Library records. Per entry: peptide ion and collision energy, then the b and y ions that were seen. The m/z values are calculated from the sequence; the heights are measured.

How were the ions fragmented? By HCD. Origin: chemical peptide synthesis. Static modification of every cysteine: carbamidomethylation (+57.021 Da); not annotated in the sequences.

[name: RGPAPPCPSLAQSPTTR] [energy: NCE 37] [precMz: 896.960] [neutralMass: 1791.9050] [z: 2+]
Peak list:
- 175.119(749) [y1]
- 214.130(130) [b2]
- 276.167(80) [y2]
- 382.220(649) [b4]
- 474.267(320) [y4]
- 517.266(90) [b10²⁺]
- 552.785(130) [b11²⁺]
- 561.299(190) [y5]
- 609.301(80) [y11²⁺]
- 706.354(999) [y13²⁺]
- 736.356(370) [b7]
- 760.395(170) [y7]
- 920.441(190) [b9]
- 1033.525(180) [b10]
- 1057.564(500) [y10]
- 1104.562(300) [b11]
- 1217.594(120) [y11]
- 1232.620(310) [b12]
- 1314.647(450) [y12]
- 1319.652(390) [b13]
- 1411.700(649) [y13]
- 1579.790(270) [y15]
- 1618.801(80) [b16]
- 1636.811(310) [y16]
END

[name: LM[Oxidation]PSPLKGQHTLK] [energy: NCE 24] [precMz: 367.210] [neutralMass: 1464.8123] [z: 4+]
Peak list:
- 147.113(158) [y1]
- 249.655(12) [y4²⁺]
- 260.197(61) [y2]
- 261.127(195) [b2]
- 341.210(122) [y9³⁺]
- 342.195(85) [y6²⁺]
- 361.245(85) [y3]
- 370.221(12) [y10³⁺]
- 402.572(999) [y11³⁺]
- 406.243(195) [y7²⁺]
- 445.212(61) [b4]
- 451.583(122) [y12³⁺]
- 462.785(97) [y8²⁺]
- 498.303(49) [y4]
- 511.311(962) [y9²⁺]
- 542.264(24) [b5]
- 554.827(487) [y10²⁺]
- 603.354(73) [y11²⁺]
- 683.383(158) [y6]
- 811.478(85) [y7]
- 924.562(24) [y8]
END

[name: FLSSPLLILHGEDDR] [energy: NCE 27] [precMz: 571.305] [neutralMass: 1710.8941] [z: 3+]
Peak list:
- 175.119(30) [y1]
- 261.160(160) [b2]
- 290.146(100) [y2]
- 348.192(20) [b3]
- 364.652(20) [y6²⁺]
- 534.278(30) [y9²⁺]
- 590.820(10) [y10²⁺]
- 591.237(80) [y5]
- 639.346(360) [y11²⁺]
- 682.862(130) [y12²⁺]
- 726.378(999) [y13²⁺]
- 728.296(120) [y6]
- 782.920(100) [y14²⁺]
- 841.380(130) [y7]
- 954.464(100) [y8]
- 1067.548(40) [y9]
- 1277.685(20) [y11]
END

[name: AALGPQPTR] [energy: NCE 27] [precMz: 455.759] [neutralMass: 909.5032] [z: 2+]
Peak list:
- 143.081(170) [b2]
- 175.119(30) [y1]
- 256.166(90) [b3]
- 299.669(589) [y5²⁺]
- 313.187(90) [b4]
- 328.180(240) [y6²⁺]
- 373.219(340) [y3]
- 384.722(350) [y7²⁺]
- 420.240(40) [y8²⁺]
- 501.278(50) [y4]
- 538.298(20) [b6]
- 598.331(589) [y5]
- 655.352(999) [y6]
- 768.436(260) [y7]
- 839.473(20) [y8]
END

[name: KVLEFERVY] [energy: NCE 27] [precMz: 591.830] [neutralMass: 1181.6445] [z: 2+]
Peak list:
- 182.081(20) [y1]
- 228.171(100) [b2]
- 341.255(40) [b3]
- 437.251(50) [y3]
- 451.758(50) [b7²⁺]
- 470.297(30) [b4]
- 501.293(60) [b8²⁺]
- 566.293(60) [y4]
- 713.362(260) [y5]
- 842.404(310) [y6]
- 955.488(999) [y7]
- 1054.557(380) [y8]
END

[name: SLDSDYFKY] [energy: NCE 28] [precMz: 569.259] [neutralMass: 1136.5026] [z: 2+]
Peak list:
- 182.081(70) [y1]
- 201.123(360) [b2]
- 310.176(180) [y2]
- 316.150(100) [b3]
- 403.182(10) [b4]
- 457.245(90) [y3]
- 518.209(20) [b5]
- 525.743(20) [y8²⁺]
- 620.308(80) [y4]
- 681.273(20) [b6]
- 735.335(60) [y5]
- 822.367(220) [y6]
- 828.341(20) [b7]
- 937.394(999) [y7]
- 1050.478(30) [y8]
END

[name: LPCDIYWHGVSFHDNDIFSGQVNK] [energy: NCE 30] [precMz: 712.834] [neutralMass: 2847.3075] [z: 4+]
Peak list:
- 147.113(180) [y1]
- 211.144(208) [b2]
- 261.156(375) [y2]
- 360.224(153) [y3]
- 486.202(166) [b4]
- 543.247(42) [b8²⁺]
- 545.304(250) [y5]
- 576.593(55) [b14³⁺]
- 632.336(500) [y6]
- 634.303(139) [y17³⁺]
- 652.949(860) [b16³⁺]
- 687.326(69) [y12²⁺]
- 762.349(55) [b6]
- 779.405(999) [y7]
- 788.378(42) [y20³⁺]
- 804.376(111) [y14²⁺]
- 826.721(111) [y21³⁺]
- 853.910(69) [y15²⁺]
- 880.064(375) [y22³⁺]
- 882.421(472) [y16²⁺]
- 892.489(194) [y8]
- 912.415(444) [y23³⁺]
- 948.428(42) [b7]
- 950.950(375) [y17²⁺]
- 978.920(430) [b16²⁺]
- 1007.516(83) [y9]
- 1035.462(139) [b17²⁺]
- 1043.990(139) [y18²⁺]
- 1121.559(69) [y10]
- 1125.522(125) [y19²⁺]
- 1236.585(180) [y11]
END

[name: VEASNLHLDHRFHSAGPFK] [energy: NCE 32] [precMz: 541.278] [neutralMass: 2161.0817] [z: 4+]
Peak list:
- 147.113(240) [y1]
- 229.118(230) [b2]
- 448.255(30) [y4]
- 516.932(40) [y13³⁺]
- 523.780(40) [y9²⁺]
- 592.310(999) [y10²⁺]
- 592.641(40) [y15³⁺]
- 606.325(80) [y6]
- 621.652(260) [y16³⁺]
- 645.331(779) [y17³⁺]
- 649.823(100) [y11²⁺]
- 688.345(250) [y18³⁺]
- 706.365(280) [y12²⁺]
- 751.373(160) [b7]
- 774.895(390) [y13²⁺]
- 831.437(100) [y14²⁺]
- 886.435(40) [b16²⁺]
- 888.458(50) [y15²⁺]
- 931.974(70) [y16²⁺]
- 967.493(40) [y17²⁺]
END

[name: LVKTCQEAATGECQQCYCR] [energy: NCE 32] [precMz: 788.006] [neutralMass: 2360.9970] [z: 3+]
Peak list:
- 175.119(330) [y1]
- 213.160(240) [b2]
- 329.625(40) [y4²⁺]
- 335.150(529) [y2]
- 341.255(40) [b3]
- 393.655(40) [y5²⁺]
- 430.221(160) [b7²⁺]
- 442.302(80) [b4]
- 457.684(40) [y6²⁺]
- 465.739(220) [b8²⁺]
- 498.213(569) [y3]
- 501.258(70) [b9²⁺]
- 537.699(300) [y7²⁺]
- 551.782(60) [b10²⁺]
- 580.292(50) [b11²⁺]
- 602.221(20) [y8²⁺]
- 602.333(50) [b5]
- 630.731(50) [y9²⁺]
- 644.814(40) [b12²⁺]
- 658.244(999) [y4]
- 681.255(220) [y10²⁺]
- 716.774(50) [y11²⁺]
- 724.829(40) [b13²⁺]
- 730.392(100) [b6]
- 786.302(859) [y5]
- 788.858(150) [b14²⁺]
- 852.888(50) [b15²⁺]
- 859.434(170) [b7]
- 914.361(589) [y6]
- 930.471(190) [b8]
- 1001.508(310) [b9]
- 1074.391(659) [y7]
- 1102.556(120) [b10]
- 1159.578(90) [b11]
- 1203.434(170) [y8]
- 1260.455(440) [y9]
- 1288.620(110) [b12]
- 1361.503(180) [y10]
- 1432.540(60) [y11]
- 1448.651(20) [b13]
- 1576.709(20) [b14]
END

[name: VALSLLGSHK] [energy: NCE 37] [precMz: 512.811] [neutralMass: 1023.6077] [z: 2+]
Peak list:
- 147.113(90) [y1]
- 171.113(999) [b2]
- 284.172(460) [y2]
- 284.197(70) [b3]
- 327.700(50) [y6²⁺]
- 371.204(210) [y3]
- 427.758(60) [y8²⁺]
- 428.225(659) [y4]
- 463.277(40) [y9²⁺]
- 484.313(20) [b5]
- 541.309(659) [y5]
- 654.393(370) [y6]
- 741.425(929) [y7]
- 854.509(430) [y8]
- 925.547(230) [y9]
END

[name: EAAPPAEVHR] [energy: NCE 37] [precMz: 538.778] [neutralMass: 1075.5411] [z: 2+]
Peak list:
- 175.119(130) [y1]
- 201.087(190) [b2]
- 272.124(30) [b3]
- 312.178(30) [y2]
- 354.693(430) [y6²⁺]
- 403.219(719) [y7²⁺]
- 411.246(100) [y3]
- 540.289(90) [y4]
- 611.326(210) [y5]
- 708.379(999) [y6]
- 805.432(529) [y7]
- 876.469(70) [y8]
END

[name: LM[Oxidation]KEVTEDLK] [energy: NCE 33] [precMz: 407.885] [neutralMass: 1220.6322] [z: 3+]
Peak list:
- 147.113(629) [y1]
- 195.114(40) [b3²⁺]
- 259.636(40) [b4²⁺]
- 260.197(999) [y2]
- 261.127(120) [b2]
- 303.161(20) [y5²⁺]
- 359.694(20) [b6²⁺]
- 375.224(230) [y3]
- 389.222(50) [b3]
- 481.264(50) [y8²⁺]
- 504.266(280) [y4]
- 518.264(130) [b4]
- 554.781(100) [y9²⁺]
- 605.314(410) [y5]
- 617.333(40) [b5]
- 704.383(140) [y6]
- 718.380(10) [b6]
- 833.425(170) [y7]
- 961.520(20) [y8]
- 962.450(20) [b8]
END

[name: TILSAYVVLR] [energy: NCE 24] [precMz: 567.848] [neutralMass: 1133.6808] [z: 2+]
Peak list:
- 175.119(20) [y1]
- 215.139(639) [b2]
- 288.203(20) [y2]
- 328.223(130) [b3]
- 387.271(50) [y3]
- 415.255(30) [b4]
- 460.782(110) [y8²⁺]
- 486.292(10) [b5]
- 486.340(70) [y4]
- 649.403(200) [y5]
- 720.440(190) [y6]
- 807.472(549) [y7]
- 920.556(999) [y8]
END